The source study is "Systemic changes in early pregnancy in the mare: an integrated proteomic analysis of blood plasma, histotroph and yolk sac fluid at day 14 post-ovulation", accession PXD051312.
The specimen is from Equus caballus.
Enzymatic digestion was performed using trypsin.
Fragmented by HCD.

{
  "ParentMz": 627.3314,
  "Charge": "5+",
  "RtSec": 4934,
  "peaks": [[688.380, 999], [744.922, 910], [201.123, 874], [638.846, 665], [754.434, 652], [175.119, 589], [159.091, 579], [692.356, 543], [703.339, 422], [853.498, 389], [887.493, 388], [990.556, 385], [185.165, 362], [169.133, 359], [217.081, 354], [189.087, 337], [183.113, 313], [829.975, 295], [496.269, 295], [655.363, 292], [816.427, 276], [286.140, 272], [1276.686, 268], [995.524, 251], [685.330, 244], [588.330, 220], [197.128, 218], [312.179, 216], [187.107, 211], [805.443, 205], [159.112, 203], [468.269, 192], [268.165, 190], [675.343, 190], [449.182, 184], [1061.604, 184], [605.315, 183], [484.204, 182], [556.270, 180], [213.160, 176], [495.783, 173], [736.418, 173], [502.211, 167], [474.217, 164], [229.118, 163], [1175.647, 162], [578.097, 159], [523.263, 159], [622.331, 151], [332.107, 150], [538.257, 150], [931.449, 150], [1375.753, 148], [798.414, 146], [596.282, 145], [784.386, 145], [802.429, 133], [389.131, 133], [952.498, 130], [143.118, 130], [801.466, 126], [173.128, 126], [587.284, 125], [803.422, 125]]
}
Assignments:
ion	m/z
y1	175.12
y2	312.18
y5	655.36
y6	754.43
y7	853.50
y8	990.56
y8^2+	495.78
y9	1061.60
y10	1175.65
y10^2+	588.33
y11	1276.69
y11^2+	638.85
y12	1375.75
y12^2+	688.38
y13^2+	744.92
y14^2+	801.47
y15^2+	829.98
y16^2+	887.49
y18^2+	995.52
b2	229.12
b5	496.27
b9	784.39
b10	931.45
y6-H2O	736.42
a2	201.12
internal VS-CO	159.11
internal VP-CO	169.13
internal IV-CO	185.17
internal VS	187.11
internal SE-CO	189.09
internal VP	197.13
internal IV	213.16
internal SE	217.08
internal PVA	268.17
internal DGL	286.14
internal SED	332.11
internal SEDG	389.13
Top hit: EVPVASGSGFIVSEDGLIVTNAHVVTNKHR
Certainty: good, 90%
Modified residues: none
Calculated mass: 3131.6364 Da
Matched intensity: 68%
Observed mass: 3131.621 Da
Order not shown by the fragments: E1-V2, P3-A5, S6-G9, I11-V12, S13-E14, T26-K28